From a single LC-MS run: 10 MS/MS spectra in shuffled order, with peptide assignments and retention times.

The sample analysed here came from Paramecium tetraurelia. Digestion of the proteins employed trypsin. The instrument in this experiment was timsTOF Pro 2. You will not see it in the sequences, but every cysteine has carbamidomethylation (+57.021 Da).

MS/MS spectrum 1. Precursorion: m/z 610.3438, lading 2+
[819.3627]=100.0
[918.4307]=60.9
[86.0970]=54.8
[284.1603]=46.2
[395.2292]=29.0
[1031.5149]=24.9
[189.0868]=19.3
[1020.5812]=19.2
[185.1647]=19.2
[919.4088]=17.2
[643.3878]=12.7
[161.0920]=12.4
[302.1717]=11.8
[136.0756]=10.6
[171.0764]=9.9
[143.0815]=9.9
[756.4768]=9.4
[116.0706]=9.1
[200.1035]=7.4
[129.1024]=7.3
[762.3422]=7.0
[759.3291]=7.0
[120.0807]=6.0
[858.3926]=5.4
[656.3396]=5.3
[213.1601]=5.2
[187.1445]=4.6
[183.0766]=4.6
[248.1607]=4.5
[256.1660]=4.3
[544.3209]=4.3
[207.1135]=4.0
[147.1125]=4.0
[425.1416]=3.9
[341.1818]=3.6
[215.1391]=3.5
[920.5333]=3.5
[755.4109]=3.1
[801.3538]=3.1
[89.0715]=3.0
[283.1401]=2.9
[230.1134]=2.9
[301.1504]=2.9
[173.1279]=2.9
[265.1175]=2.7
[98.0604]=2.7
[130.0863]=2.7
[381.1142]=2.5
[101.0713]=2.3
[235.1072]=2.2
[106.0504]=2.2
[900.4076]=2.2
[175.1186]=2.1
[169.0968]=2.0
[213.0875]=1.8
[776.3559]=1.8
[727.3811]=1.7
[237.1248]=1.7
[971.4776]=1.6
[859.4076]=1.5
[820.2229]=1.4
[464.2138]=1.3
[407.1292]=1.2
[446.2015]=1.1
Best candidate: AQTYIVQQLR, 0.99
Assigned peaks:
[819.3627]=100.0 <n/a>
[918.4307]=60.9 <n/a>
[86.0970]=54.8 <imm(L/I)>
[284.1603]=46.2 <n/a>
[395.2292]=29.0 <n/a>
[1031.5149]=24.9 <n/a>
[189.0868]=19.3 <n/a>
[1020.5812]=19.2 <y8>
[185.1647]=19.2 <n/a>
[919.4088]=17.2 <n/a>
[643.3878]=12.7 <y5>
[161.0920]=12.4 <n/a>
[302.1717]=11.8 <n/a>
[136.0756]=10.6 <imm(Y)>
[171.0764]=9.9 <n/a>
[143.0815]=9.9 <n/a>
[756.4768]=9.4 <y6>
[116.0706]=9.1 <n/a>
[200.1035]=7.4 <b2>
[129.1024]=7.3 <n/a>
[762.3422]=7.0 <n/a>
[759.3291]=7.0 <n/a>
[120.0807]=6.0 <n/a>
[858.3926]=5.4 <n/a>
[656.3396]=5.3 <n/a>
[213.1601]=5.2 <n/a>
[187.1445]=4.6 <n/a>
[183.0766]=4.6 <b2-NH3>
[248.1607]=4.5 <n/a>
[256.1660]=4.3 <n/a>
[544.3209]=4.3 <y4>
[207.1135]=4.0 <n/a>
[147.1125]=4.0 <n/a>
[425.1416]=3.9 <n/a>
[341.1818]=3.6 <n/a>
[215.1391]=3.5 <n/a>
[920.5333]=3.5 <n/a>
[755.4109]=3.1 <n/a>
[801.3538]=3.1 <n/a>
[89.0715]=3.0 <n/a>
[283.1401]=2.9 <b3-H2O>
[230.1134]=2.9 <n/a>
[301.1504]=2.9 <b3>
[173.1279]=2.9 <n/a>
[265.1175]=2.7 <n/a>
[98.0604]=2.7 <n/a>
[130.0863]=2.7 <n/a>
[381.1142]=2.5 <n/a>
[101.0713]=2.3 <imm(Q)>
[235.1072]=2.2 <n/a>
[106.0504]=2.2 <n/a>
[900.4076]=2.2 <n/a>
[175.1186]=2.1 <y1>
[169.0968]=2.0 <n/a>
[213.0875]=1.8 <n/a>
[776.3559]=1.8 <n/a>
[727.3811]=1.7 <n/a>
[237.1248]=1.7 <n/a>
[971.4776]=1.6 <n/a>
[859.4076]=1.5 <n/a>
[820.2229]=1.4 <n/a>
[464.2138]=1.3 <b4>
[407.1292]=1.2 <n/a>
[446.2015]=1.1 <b4-H2O>
Recorded at 40.6 min

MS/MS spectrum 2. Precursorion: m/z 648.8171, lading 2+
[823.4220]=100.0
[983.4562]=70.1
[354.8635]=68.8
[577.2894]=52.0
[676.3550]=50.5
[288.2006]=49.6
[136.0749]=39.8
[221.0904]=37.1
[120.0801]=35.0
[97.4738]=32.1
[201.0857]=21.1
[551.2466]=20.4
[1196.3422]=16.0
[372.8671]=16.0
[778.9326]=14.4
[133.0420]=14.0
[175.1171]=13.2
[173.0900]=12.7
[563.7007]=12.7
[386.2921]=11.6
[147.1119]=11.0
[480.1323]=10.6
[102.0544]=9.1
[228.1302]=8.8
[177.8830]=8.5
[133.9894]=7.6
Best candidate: EALCFVSSDIR, 0.99
Assigned peaks:
[823.4220]=100.0 <y7>
[983.4562]=70.1 <y8>
[354.8635]=68.8 <n/a>
[577.2894]=52.0 <y5>
[676.3550]=50.5 <y6>
[288.2006]=49.6 <y2>
[136.0749]=39.8 <n/a>
[221.0904]=37.1 <n/a>
[120.0801]=35.0 <imm(F)>
[97.4738]=32.1 <n/a>
[201.0857]=21.1 <b2>
[551.2466]=20.4 <n/a>
[1196.3422]=16.0 <n/a>
[372.8671]=16.0 <n/a>
[778.9326]=14.4 <n/a>
[133.0420]=14.0 <imm(C(cam))>
[175.1171]=13.2 <y1>
[173.0900]=12.7 <a2>
[563.7007]=12.7 <n/a>
[386.2921]=11.6 <n/a>
[147.1119]=11.0 <n/a>
[480.1323]=10.6 <n/a>
[102.0544]=9.1 <a1>
[228.1302]=8.8 <n/a>
[177.8830]=8.5 <n/a>
[133.9894]=7.6 <n/a>
Recorded at 54.1 min

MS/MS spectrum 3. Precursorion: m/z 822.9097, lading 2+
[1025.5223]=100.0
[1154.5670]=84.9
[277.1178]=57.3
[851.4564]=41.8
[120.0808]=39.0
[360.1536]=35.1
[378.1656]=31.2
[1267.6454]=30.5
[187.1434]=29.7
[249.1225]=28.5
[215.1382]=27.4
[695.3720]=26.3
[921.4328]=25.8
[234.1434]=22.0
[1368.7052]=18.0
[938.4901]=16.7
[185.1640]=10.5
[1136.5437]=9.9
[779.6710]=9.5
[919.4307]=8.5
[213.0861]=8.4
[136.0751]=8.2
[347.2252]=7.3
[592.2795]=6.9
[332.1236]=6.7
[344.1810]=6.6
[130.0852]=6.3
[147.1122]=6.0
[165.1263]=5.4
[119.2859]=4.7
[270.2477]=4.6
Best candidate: FETLESSGVSNFISK, 0.99
Assigned peaks:
[1025.5223]=100.0 <y10>
[1154.5670]=84.9 <y11>
[277.1178]=57.3 <b2>
[851.4564]=41.8 <y8>
[120.0808]=39.0 <imm(F)>
[360.1536]=35.1 <b3-H2O>
[378.1656]=31.2 <b3>
[1267.6454]=30.5 <y12>
[187.1434]=29.7 <int(TL-CO)>
[249.1225]=28.5 <a2>
[215.1382]=27.4 <int(TL)>
[695.3720]=26.3 <y6>
[921.4328]=25.8 <n/a>
[234.1434]=22.0 <y2>
[1368.7052]=18.0 <y13>
[938.4901]=16.7 <y9>
[185.1640]=10.5 <n/a>
[1136.5437]=9.9 <y11-H2O>
[779.6710]=9.5 <n/a>
[919.4307]=8.5 <n/a>
[213.0861]=8.4 <n/a>
[136.0751]=8.2 <n/a>
[347.2252]=7.3 <y3>
[592.2795]=6.9 <n/a>
[332.1236]=6.7 <n/a>
[344.1810]=6.6 <int(ETL)>
[130.0852]=6.3 <y1-NH3>
[147.1122]=6.0 <y1>
[165.1263]=5.4 <n/a>
[119.2859]=4.7 <n/a>
[270.2477]=4.6 <n/a>
Recorded at 62.2 min

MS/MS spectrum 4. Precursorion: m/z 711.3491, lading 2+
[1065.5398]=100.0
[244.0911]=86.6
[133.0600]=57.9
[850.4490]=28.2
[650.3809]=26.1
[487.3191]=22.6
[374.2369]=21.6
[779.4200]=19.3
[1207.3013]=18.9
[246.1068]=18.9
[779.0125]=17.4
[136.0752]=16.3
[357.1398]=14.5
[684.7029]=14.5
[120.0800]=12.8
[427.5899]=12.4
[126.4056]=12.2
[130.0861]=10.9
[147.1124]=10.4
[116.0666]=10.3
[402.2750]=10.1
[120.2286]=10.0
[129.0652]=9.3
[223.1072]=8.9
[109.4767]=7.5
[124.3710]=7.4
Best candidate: (ac)-ADQSQAEYLNLK, 0.99
Assigned peaks:
[1065.5398]=100.0 <y9>
[244.0911]=86.6 <int(DQ)>
[133.0600]=57.9 <n/a>
[850.4490]=28.2 <y7>
[650.3809]=26.1 <y5>
[487.3191]=22.6 <y4>
[374.2369]=21.6 <y3>
[779.4200]=19.3 <y6>
[1207.3013]=18.9 <n/a>
[246.1068]=18.9 <n/a>
[779.0125]=17.4 <n/a>
[136.0752]=16.3 <imm(Y)>
[357.1398]=14.5 <b3>
[684.7029]=14.5 <n/a>
[120.0800]=12.8 <n/a>
[427.5899]=12.4 <n/a>
[126.4056]=12.2 <n/a>
[130.0861]=10.9 <y1-NH3>
[147.1124]=10.4 <y1>
[116.0666]=10.3 <n/a>
[402.2750]=10.1 <n/a>
[120.2286]=10.0 <n/a>
[129.0652]=9.3 <n/a>
[223.1072]=8.9 <n/a>
[109.4767]=7.5 <n/a>
[124.3710]=7.4 <n/a>
Recorded at 62.1 min

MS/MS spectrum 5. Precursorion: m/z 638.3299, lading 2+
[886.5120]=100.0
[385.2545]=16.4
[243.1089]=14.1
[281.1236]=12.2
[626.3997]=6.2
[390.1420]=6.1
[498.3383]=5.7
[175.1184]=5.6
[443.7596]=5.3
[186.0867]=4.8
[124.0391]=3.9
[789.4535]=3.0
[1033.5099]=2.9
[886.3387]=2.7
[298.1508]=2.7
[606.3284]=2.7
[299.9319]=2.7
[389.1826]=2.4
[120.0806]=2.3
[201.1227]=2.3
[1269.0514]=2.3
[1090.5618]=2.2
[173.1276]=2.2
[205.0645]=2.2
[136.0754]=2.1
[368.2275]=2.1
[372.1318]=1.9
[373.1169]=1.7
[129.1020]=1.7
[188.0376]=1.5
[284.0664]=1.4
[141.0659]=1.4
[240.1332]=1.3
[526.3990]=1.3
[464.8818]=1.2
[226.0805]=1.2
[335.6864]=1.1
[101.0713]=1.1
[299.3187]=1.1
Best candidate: ANGM(ox)PYQIPIR, 0.99
Assigned peaks:
[886.5120]=100.0 <y7>
[385.2545]=16.4 <y3>
[243.1089]=14.1 <b3>
[281.1236]=12.2 <n/a>
[626.3997]=6.2 <y5>
[390.1420]=6.1 <b4>
[498.3383]=5.7 <y4>
[175.1184]=5.6 <y1>
[443.7596]=5.3 <y7^2>
[186.0867]=4.8 <b2>
[124.0391]=3.9 <n/a>
[789.4535]=3.0 <y6>
[1033.5099]=2.9 <n/a>
[886.3387]=2.7 <n/a>
[298.1508]=2.7 <n/a>
[606.3284]=2.7 <parent-CH4SO^2>
[299.9319]=2.7 <n/a>
[389.1826]=2.4 <int(PYQ)>
[120.0806]=2.3 <n/a>
[201.1227]=2.3 <n/a>
[1269.0514]=2.3 <n/a>
[1090.5618]=2.2 <y9>
[173.1276]=2.2 <n/a>
[205.0645]=2.2 <int(GM(ox))>
[136.0754]=2.1 <imm(Y)>
[368.2275]=2.1 <y3-NH3>
[372.1318]=1.9 <b4-H2O>
[373.1169]=1.7 <b4-NH3>
[129.1020]=1.7 <n/a>
[188.0376]=1.5 <n/a>
[284.0664]=1.4 <n/a>
[141.0659]=1.4 <n/a>
[240.1332]=1.3 <n/a>
[526.3990]=1.3 <n/a>
[464.8818]=1.2 <n/a>
[226.0805]=1.2 <b3-NH3>
[335.6864]=1.1 <n/a>
[101.0713]=1.1 <imm(Q)>
[299.3187]=1.1 <n/a>
Recorded at 43.2 min

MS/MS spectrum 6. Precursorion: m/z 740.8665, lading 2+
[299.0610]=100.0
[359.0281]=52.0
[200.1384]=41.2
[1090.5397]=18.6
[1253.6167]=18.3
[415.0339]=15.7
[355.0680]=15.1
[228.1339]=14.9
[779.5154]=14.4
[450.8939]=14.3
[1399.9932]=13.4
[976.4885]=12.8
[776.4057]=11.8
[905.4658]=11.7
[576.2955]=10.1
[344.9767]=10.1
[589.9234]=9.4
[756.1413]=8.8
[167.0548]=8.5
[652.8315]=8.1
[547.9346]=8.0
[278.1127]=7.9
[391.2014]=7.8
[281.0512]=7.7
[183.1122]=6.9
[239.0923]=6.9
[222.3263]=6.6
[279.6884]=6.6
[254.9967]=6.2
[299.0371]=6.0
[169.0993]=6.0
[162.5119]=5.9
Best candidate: NLYNAESISNLDK, 0.99
Assigned peaks:
[299.0610]=100.0 <n/a>
[359.0281]=52.0 <n/a>
[200.1384]=41.2 <a2>
[1090.5397]=18.6 <y10>
[1253.6167]=18.3 <y11>
[415.0339]=15.7 <n/a>
[355.0680]=15.1 <n/a>
[228.1339]=14.9 <b2>
[779.5154]=14.4 <n/a>
[450.8939]=14.3 <n/a>
[1399.9932]=13.4 <n/a>
[976.4885]=12.8 <y9>
[776.4057]=11.8 <y7>
[905.4658]=11.7 <y8>
[576.2955]=10.1 <y5>
[344.9767]=10.1 <n/a>
[589.9234]=9.4 <n/a>
[756.1413]=8.8 <n/a>
[167.0548]=8.5 <n/a>
[652.8315]=8.1 <n/a>
[547.9346]=8.0 <n/a>
[278.1127]=7.9 <n/a>
[391.2014]=7.8 <b3>
[281.0512]=7.7 <n/a>
[183.1122]=6.9 <n/a>
[239.0923]=6.9 <n/a>
[222.3263]=6.6 <n/a>
[279.6884]=6.6 <n/a>
[254.9967]=6.2 <n/a>
[299.0371]=6.0 <n/a>
[169.0993]=6.0 <n/a>
[162.5119]=5.9 <n/a>
Recorded at 48.8 min

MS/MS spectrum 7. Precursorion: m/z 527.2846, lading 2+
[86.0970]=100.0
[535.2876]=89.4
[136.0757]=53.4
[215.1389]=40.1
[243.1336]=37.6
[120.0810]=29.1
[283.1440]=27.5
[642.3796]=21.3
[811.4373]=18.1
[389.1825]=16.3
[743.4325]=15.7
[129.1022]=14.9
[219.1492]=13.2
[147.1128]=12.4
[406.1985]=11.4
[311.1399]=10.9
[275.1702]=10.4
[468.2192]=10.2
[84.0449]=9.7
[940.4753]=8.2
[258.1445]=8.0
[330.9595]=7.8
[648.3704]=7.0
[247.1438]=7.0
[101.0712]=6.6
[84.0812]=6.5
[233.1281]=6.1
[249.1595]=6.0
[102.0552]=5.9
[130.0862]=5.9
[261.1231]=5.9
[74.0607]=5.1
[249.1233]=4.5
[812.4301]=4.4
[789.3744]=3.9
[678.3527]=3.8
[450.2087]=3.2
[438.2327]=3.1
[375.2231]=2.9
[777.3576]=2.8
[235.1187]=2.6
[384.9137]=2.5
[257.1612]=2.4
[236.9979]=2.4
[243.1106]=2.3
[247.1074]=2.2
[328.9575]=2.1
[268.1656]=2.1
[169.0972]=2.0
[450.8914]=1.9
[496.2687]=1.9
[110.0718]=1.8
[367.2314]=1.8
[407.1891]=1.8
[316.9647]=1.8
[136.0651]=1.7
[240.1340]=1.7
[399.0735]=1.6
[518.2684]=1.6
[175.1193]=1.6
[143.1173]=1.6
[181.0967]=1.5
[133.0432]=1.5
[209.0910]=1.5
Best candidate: IEYIPYQK, 0.99
Assigned peaks:
[86.0970]=100.0 <imm(L/I)>
[535.2876]=89.4 <y4>
[136.0757]=53.4 <imm(Y)>
[215.1389]=40.1 <a2>
[243.1336]=37.6 <b2>
[120.0810]=29.1 <n/a>
[283.1440]=27.5 <n/a>
[642.3796]=21.3 <n/a>
[811.4373]=18.1 <y6>
[389.1825]=16.3 <int(PYQ)>
[743.4325]=15.7 <n/a>
[129.1022]=14.9 <y1-H2O>
[219.1492]=13.2 <n/a>
[147.1128]=12.4 <y1>
[406.1985]=11.4 <b3>
[311.1399]=10.9 <n/a>
[275.1702]=10.4 <y2>
[468.2192]=10.2 <n/a>
[84.0449]=9.7 <imm(E-H2O)>
[940.4753]=8.2 <y7>
[258.1445]=8.0 <y2-NH3>
[330.9595]=7.8 <n/a>
[648.3704]=7.0 <y5>
[247.1438]=7.0 <n/a>
[101.0712]=6.6 <imm(Q)>
[84.0812]=6.5 <imm(K-NH3)>
[233.1281]=6.1 <int(PY-CO)>
[249.1595]=6.0 <n/a>
[102.0552]=5.9 <imm(E)>
[130.0862]=5.9 <y1-NH3>
[261.1231]=5.9 <int(PY)>
[74.0607]=5.1 <n/a>
[249.1233]=4.5 <n/a>
[812.4301]=4.4 <n/a>
[789.3744]=3.9 <n/a>
[678.3527]=3.8 <n/a>
[450.2087]=3.2 <n/a>
[438.2327]=3.1 <y3>
[375.2231]=2.9 <n/a>
[777.3576]=2.8 <n/a>
[235.1187]=2.6 <n/a>
[384.9137]=2.5 <n/a>
[257.1612]=2.4 <y2-H2O>
[236.9979]=2.4 <n/a>
[243.1106]=2.3 <n/a>
[247.1074]=2.2 <n/a>
[328.9575]=2.1 <n/a>
[268.1656]=2.1 <n/a>
[169.0972]=2.0 <n/a>
[450.8914]=1.9 <n/a>
[496.2687]=1.9 <n/a>
[110.0718]=1.8 <n/a>
[367.2314]=1.8 <n/a>
[407.1891]=1.8 <n/a>
[316.9647]=1.8 <n/a>
[136.0651]=1.7 <n/a>
[240.1340]=1.7 <n/a>
[399.0735]=1.6 <n/a>
[518.2684]=1.6 <n/a>
[175.1193]=1.6 <n/a>
[143.1173]=1.6 <n/a>
[181.0967]=1.5 <n/a>
[133.0432]=1.5 <n/a>
[209.0910]=1.5 <n/a>
Recorded at 40.8 min

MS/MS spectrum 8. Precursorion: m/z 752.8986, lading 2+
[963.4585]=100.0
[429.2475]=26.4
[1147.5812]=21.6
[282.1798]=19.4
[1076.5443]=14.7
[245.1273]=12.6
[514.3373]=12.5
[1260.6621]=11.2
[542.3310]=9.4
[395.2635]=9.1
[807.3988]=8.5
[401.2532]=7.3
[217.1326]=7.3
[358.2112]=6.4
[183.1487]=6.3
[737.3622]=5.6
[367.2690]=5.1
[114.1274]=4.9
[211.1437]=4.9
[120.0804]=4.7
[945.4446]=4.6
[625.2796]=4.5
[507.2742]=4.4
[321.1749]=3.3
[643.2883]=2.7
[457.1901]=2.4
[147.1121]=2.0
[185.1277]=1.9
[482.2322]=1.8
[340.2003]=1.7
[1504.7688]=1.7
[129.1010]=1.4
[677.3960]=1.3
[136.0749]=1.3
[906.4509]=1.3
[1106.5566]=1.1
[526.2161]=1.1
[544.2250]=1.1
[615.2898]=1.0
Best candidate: FPIAIPETESVSSK, 0.99
Assigned peaks:
[963.4585]=100.0 <y9>
[429.2475]=26.4 <b4>
[1147.5812]=21.6 <y11>
[282.1798]=19.4 <int(PIA)>
[1076.5443]=14.7 <y10>
[245.1273]=12.6 <b2>
[514.3373]=12.5 <a5>
[1260.6621]=11.2 <y12>
[542.3310]=9.4 <b5>
[395.2635]=9.1 <int(PIAI)>
[807.3988]=8.5 <n/a>
[401.2532]=7.3 <a4>
[217.1326]=7.3 <a2>
[358.2112]=6.4 <b3>
[183.1487]=6.3 <int(PI-CO)>
[737.3622]=5.6 <y7>
[367.2690]=5.1 <n/a>
[114.1274]=4.9 <n/a>
[211.1437]=4.9 <int(PI)>
[120.0804]=4.7 <imm(F)>
[945.4446]=4.6 <y9-H2O>
[625.2796]=4.5 <n/a>
[507.2742]=4.4 <y5>
[321.1749]=3.3 <y3>
[643.2883]=2.7 <int(PETESV)>
[457.1901]=2.4 <int(PETE)>
[147.1121]=2.0 <y1>
[185.1277]=1.9 <int(IA)>
[482.2322]=1.8 <y9^2>
[340.2003]=1.7 <b3-H2O>
[1504.7688]=1.7 <n/a>
[129.1010]=1.4 <y1-H2O>
[677.3960]=1.3 <n/a>
[136.0749]=1.3 <n/a>
[906.4509]=1.3 <n/a>
[1106.5566]=1.1 <n/a>
[526.2161]=1.1 <n/a>
[544.2250]=1.1 <int(PETES)>
[615.2898]=1.0 <n/a>
Recorded at 60.7 min

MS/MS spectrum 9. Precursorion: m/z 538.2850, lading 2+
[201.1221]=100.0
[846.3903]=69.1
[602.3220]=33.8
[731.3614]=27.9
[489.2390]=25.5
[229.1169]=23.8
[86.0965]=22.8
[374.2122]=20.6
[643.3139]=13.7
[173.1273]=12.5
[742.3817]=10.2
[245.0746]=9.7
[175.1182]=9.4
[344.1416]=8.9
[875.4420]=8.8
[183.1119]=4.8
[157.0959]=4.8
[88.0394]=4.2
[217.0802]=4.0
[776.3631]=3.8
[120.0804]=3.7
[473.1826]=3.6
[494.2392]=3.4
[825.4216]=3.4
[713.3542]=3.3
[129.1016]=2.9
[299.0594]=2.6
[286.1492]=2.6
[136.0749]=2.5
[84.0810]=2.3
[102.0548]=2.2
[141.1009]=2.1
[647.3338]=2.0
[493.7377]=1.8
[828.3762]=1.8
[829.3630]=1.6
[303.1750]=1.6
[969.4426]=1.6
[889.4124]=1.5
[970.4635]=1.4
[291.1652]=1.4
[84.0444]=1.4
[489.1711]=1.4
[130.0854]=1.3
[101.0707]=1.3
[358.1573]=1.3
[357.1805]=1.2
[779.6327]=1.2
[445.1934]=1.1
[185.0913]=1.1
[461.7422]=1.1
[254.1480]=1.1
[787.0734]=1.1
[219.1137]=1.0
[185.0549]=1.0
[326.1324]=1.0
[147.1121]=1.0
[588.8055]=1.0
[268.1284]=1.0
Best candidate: SIVEQLDGSK, 0.98
Assigned peaks:
[201.1221]=100.0 <b2>
[846.3903]=69.1 <n/a>
[602.3220]=33.8 <n/a>
[731.3614]=27.9 <n/a>
[489.2390]=25.5 <n/a>
[229.1169]=23.8 <n/a>
[86.0965]=22.8 <imm(L/I)>
[374.2122]=20.6 <n/a>
[643.3139]=13.7 <n/a>
[173.1273]=12.5 <a2>
[742.3817]=10.2 <n/a>
[245.0746]=9.7 <n/a>
[175.1182]=9.4 <n/a>
[344.1416]=8.9 <n/a>
[875.4420]=8.8 <y8>
[183.1119]=4.8 <b2-H2O>
[157.0959]=4.8 <n/a>
[88.0394]=4.2 <imm(D)>
[217.0802]=4.0 <n/a>
[776.3631]=3.8 <n/a>
[120.0804]=3.7 <n/a>
[473.1826]=3.6 <n/a>
[494.2392]=3.4 <n/a>
[825.4216]=3.4 <n/a>
[713.3542]=3.3 <n/a>
[129.1016]=2.9 <y1-H2O>
[299.0594]=2.6 <n/a>
[286.1492]=2.6 <n/a>
[136.0749]=2.5 <n/a>
[84.0810]=2.3 <imm(K-NH3)>
[102.0548]=2.2 <imm(E)>
[141.1009]=2.1 <n/a>
[647.3338]=2.0 <y6>
[493.7377]=1.8 <n/a>
[828.3762]=1.8 <n/a>
[829.3630]=1.6 <n/a>
[303.1750]=1.6 <n/a>
[969.4426]=1.6 <n/a>
[889.4124]=1.5 <n/a>
[970.4635]=1.4 <n/a>
[291.1652]=1.4 <y3>
[84.0444]=1.4 <imm(E-H2O)>
[489.1711]=1.4 <n/a>
[130.0854]=1.3 <y1-NH3>
[101.0707]=1.3 <imm(Q)>
[358.1573]=1.3 <n/a>
[357.1805]=1.2 <n/a>
[779.6327]=1.2 <n/a>
[445.1934]=1.1 <n/a>
[185.0913]=1.1 <n/a>
[461.7422]=1.1 <n/a>
[254.1480]=1.1 <n/a>
[787.0734]=1.1 <n/a>
[219.1137]=1.0 <n/a>
[185.0549]=1.0 <n/a>
[326.1324]=1.0 <n/a>
[147.1121]=1.0 <y1>
[588.8055]=1.0 <n/a>
[268.1284]=1.0 <n/a>
Another precursor seems to contribute: DLDELDAQR (2+, m/z 537.76): y1 175.1182, b2 229.1169, y2 303.1750, b3 344.1416, y3 374.2122, b4 473.1826, y4 489.2390, y5 602.3220, y6 731.3614, y7 846.3903
Recorded at 37.0 min

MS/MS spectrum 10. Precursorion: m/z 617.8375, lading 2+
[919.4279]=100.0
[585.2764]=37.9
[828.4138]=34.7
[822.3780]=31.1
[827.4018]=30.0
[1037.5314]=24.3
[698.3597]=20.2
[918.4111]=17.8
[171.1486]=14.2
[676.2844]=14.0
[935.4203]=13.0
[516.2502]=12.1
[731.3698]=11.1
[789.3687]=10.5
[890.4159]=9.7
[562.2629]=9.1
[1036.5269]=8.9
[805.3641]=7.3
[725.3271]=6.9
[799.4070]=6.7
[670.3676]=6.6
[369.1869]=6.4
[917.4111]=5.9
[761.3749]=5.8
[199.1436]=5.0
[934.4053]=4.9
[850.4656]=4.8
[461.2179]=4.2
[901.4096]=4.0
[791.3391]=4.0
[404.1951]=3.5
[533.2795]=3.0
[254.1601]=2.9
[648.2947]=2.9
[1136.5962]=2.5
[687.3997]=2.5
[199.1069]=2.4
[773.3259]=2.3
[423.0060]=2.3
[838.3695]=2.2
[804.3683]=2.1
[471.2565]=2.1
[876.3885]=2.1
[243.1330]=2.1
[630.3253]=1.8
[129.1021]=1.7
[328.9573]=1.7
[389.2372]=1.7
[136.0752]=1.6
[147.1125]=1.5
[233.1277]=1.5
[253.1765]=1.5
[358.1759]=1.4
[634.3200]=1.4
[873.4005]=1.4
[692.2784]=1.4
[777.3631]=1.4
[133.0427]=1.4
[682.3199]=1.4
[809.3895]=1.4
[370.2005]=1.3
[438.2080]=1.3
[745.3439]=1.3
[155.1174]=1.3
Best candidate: VVGEYANILEK, 0.99
Assigned peaks:
[919.4279]=100.0 <n/a>
[585.2764]=37.9 <n/a>
[828.4138]=34.7 <n/a>
[822.3780]=31.1 <n/a>
[827.4018]=30.0 <n/a>
[1037.5314]=24.3 <n/a>
[698.3597]=20.2 <n/a>
[918.4111]=17.8 <n/a>
[171.1486]=14.2 <a2>
[676.2844]=14.0 <n/a>
[935.4203]=13.0 <n/a>
[516.2502]=12.1 <n/a>
[731.3698]=11.1 <n/a>
[789.3687]=10.5 <n/a>
[890.4159]=9.7 <n/a>
[562.2629]=9.1 <n/a>
[1036.5269]=8.9 <y9>
[805.3641]=7.3 <n/a>
[725.3271]=6.9 <n/a>
[799.4070]=6.7 <n/a>
[670.3676]=6.6 <n/a>
[369.1869]=6.4 <n/a>
[917.4111]=5.9 <n/a>
[761.3749]=5.8 <n/a>
[199.1436]=5.0 <b2>
[934.4053]=4.9 <n/a>
[850.4656]=4.8 <y7>
[461.2179]=4.2 <n/a>
[901.4096]=4.0 <n/a>
[791.3391]=4.0 <n/a>
[404.1951]=3.5 <n/a>
[533.2795]=3.0 <n/a>
[254.1601]=2.9 <n/a>
[648.2947]=2.9 <n/a>
[1136.5962]=2.5 <n/a>
[687.3997]=2.5 <y6>
[199.1069]=2.4 <n/a>
[773.3259]=2.3 <n/a>
[423.0060]=2.3 <n/a>
[838.3695]=2.2 <n/a>
[804.3683]=2.1 <n/a>
[471.2565]=2.1 <n/a>
[876.3885]=2.1 <n/a>
[243.1330]=2.1 <n/a>
[630.3253]=1.8 <n/a>
[129.1021]=1.7 <y1-H2O>
[328.9573]=1.7 <n/a>
[389.2372]=1.7 <y3>
[136.0752]=1.6 <imm(Y)>
[147.1125]=1.5 <y1>
[233.1277]=1.5 <n/a>
[253.1765]=1.5 <n/a>
[358.1759]=1.4 <n/a>
[634.3200]=1.4 <n/a>
[873.4005]=1.4 <n/a>
[692.2784]=1.4 <n/a>
[777.3631]=1.4 <n/a>
[133.0427]=1.4 <n/a>
[682.3199]=1.4 <n/a>
[809.3895]=1.4 <n/a>
[370.2005]=1.3 <n/a>
[438.2080]=1.3 <n/a>
[745.3439]=1.3 <n/a>
[155.1174]=1.3 <n/a>
Recorded at 49.0 min